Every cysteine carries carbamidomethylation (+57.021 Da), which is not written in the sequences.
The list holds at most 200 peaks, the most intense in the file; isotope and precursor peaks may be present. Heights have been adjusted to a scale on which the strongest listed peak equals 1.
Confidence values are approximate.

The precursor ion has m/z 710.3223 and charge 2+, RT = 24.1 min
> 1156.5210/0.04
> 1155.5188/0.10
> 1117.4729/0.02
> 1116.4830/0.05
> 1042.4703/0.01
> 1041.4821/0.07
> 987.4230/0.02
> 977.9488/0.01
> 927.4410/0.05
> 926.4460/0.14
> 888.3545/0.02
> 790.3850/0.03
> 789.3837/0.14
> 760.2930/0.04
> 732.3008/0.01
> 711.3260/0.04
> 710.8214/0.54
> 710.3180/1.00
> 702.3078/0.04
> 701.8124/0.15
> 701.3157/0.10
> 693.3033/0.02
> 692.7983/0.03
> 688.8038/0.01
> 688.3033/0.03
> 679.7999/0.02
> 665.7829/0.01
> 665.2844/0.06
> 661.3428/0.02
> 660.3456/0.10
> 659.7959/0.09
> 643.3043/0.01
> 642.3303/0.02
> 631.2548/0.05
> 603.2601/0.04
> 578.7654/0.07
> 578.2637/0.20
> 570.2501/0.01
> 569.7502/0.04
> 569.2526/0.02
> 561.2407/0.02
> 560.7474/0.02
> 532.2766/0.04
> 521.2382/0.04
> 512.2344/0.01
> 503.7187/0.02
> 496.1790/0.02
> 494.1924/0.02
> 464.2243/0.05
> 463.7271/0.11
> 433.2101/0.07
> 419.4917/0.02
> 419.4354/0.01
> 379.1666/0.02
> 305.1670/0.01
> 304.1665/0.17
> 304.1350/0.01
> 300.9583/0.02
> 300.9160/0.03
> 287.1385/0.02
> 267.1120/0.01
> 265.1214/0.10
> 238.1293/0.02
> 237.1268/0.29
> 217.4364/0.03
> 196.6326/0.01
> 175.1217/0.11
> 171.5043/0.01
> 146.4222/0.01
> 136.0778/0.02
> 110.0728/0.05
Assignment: TYNDHEQVEER
Est. probability: 99%
Mods: none | Chemical formula: C58H86N18O24 | Theoretical neutral mass: 1418.6062 Da | Precursor mass error: +16.8 ppm | Share of listed intensity explained: 91% | Backbone bonds with an ion: 10 of 10 | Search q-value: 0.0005 | From protein: Large ribosomal subunit assembly factor BipA (typA, A0A1D2L7H3) | Residues: 33-43 | Protein's organism: Brochothrix thermosphacta | Specificity: one end was not made by the enzyme | Order taken from the database: none
What each peak is: 110.0728: immonium H, 136.0778: immonium Y, 175.1217: y1, 237.1268: a2, 238.1293: a2 iso1, 265.1214: b2, 267.1120: int. HE, 287.1385: y2-NH3, 304.1665: y2, 305.1670: y2 iso1, 379.1666: b3, 433.2101: y3, 463.7271: y7++, 464.2243: y7++ iso1, 494.1924: b4, 512.2344: y8-H2O++, 521.2382: y8++, 532.2766: y4, 569.2526: y9-H2O++, 569.7502: y9-NH3++, 570.2501: y9-NH3++ iso1, 578.2637: y9++, 578.7654: y9++ iso1, 603.2601: a5, 631.2548: b5, 642.3303: y5-H2O, 643.3043: y5-NH3, 659.7959: y10++, 660.3456: y5, 661.3428: y5 iso1, 701.3157: p-H2O++, 701.8124: p-NH3++, 702.3078: p-NH3++ iso1, 710.3180: p++, 710.8214: p++ iso1, 711.3260: p++ iso2, 732.3008: a6, 760.2930: b6, 789.3837: y6, 790.3850: y6 iso1, 888.3545: b7, 926.4460: y7, 927.4410: y7 iso1, 987.4230: b8, 1041.4821: y8, 1116.4830: b9, 1155.5188: y9, 1156.5210: y9 iso1

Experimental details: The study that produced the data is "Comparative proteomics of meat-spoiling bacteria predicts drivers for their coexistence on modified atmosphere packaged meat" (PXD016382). Sample conditions: material: bacterial cells; medium: meat simulation medium; time: exponential growth phase. The proteins had been digested by trypsin. Instrument: Q Exactive HF-X; fragmentation: HCD.